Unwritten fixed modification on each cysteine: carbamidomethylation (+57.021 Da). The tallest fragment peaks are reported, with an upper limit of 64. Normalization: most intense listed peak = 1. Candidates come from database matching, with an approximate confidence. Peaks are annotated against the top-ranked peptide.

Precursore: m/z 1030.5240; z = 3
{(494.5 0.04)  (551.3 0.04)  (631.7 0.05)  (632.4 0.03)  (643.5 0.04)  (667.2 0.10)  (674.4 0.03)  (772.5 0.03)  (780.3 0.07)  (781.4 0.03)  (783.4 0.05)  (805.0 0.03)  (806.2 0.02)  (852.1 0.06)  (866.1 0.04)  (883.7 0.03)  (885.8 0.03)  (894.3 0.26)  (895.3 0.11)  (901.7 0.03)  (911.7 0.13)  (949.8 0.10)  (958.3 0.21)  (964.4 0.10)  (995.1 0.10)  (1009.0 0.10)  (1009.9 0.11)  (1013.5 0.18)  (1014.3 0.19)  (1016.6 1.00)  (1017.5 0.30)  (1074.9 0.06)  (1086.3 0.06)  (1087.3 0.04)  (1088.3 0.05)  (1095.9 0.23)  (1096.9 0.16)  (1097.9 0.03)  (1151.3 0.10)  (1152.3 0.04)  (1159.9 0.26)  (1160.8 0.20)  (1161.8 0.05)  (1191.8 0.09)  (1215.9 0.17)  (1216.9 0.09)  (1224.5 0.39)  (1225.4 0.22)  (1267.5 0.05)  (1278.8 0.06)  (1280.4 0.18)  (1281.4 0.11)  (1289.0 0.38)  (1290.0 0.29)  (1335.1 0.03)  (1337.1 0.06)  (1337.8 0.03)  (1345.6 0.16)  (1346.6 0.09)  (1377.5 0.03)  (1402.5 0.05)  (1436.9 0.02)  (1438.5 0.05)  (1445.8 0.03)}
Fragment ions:
y6	674.4
y10++	551.3
y19++	1095.9
y20++	1159.9
y21++	1224.5
y22++	1289.0
y23++	1345.6
b6	643.5
b7	772.5
b17++	995.1
y16++ or b24-H2O+++	894.3
Best match: ISSLLEEQFQQGK[Carbamyl]LLACIASRPGQCGR 80% / none of these 20%

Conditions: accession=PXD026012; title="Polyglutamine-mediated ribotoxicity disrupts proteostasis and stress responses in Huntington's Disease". Species listed for the study: Homo sapiens and Mus musculus. Experimental condition: method: CID, ion trap MS/MS peak list (MaxQuant). Digestion of the proteins employed trypsin. Fragment tolerance: 0.5 m/z.